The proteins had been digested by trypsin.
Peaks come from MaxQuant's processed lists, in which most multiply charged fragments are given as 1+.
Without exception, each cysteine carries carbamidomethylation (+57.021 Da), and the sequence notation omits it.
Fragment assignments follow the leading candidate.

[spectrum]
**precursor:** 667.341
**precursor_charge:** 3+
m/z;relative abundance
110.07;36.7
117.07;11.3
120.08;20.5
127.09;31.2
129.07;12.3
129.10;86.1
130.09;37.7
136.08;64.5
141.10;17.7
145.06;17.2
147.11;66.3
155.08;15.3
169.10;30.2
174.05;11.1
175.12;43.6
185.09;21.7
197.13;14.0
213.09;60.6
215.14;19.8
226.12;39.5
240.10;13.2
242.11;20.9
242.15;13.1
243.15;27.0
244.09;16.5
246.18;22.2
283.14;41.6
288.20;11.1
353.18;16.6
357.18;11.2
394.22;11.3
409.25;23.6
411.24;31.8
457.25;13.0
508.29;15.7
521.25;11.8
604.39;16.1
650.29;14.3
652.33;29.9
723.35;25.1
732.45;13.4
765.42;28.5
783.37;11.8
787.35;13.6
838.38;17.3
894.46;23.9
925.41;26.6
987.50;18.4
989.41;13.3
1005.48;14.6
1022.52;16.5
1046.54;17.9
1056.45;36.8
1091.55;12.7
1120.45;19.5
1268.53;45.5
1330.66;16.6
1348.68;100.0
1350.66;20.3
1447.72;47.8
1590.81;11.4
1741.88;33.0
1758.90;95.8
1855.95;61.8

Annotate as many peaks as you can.
ion	m/z
y1+ +K	147.11
y2+ +V	246.18
y3+ +Y	409.25
y6+ +IQD	765.42
y7+ +E	894.46
y8+ +Q	1022.52
y13+	1590.81
y15+ +PA	1758.90
y16+ +P	1855.95
b2+ +SG	145.06
b3+ +P	242.11
b13+	1348.68
y1-H2O+	129.10
y1-NH3+	130.09
y8-NH3+	1005.48
y15-NH3+	1741.88
a2+	117.07
int. PAN	283.14
int. IQD	357.18
int. PANK	411.24
int. PPANK	508.29
imm(Y)	136.08

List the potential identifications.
{"SGPPANKPTQQEIQDYVK": 0.99}

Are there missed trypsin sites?
No.

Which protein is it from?
Serrate RNA effector molecule homolog (LOC118279610, A0A9R0DWT5, Spodoptera frugiperda), residues 682 to 699 (not unique: other genes encoding it, 2).

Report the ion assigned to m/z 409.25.
The signal at m/z 409.25 is annotated y3+: the last 3 residues (YVK), charge 1+.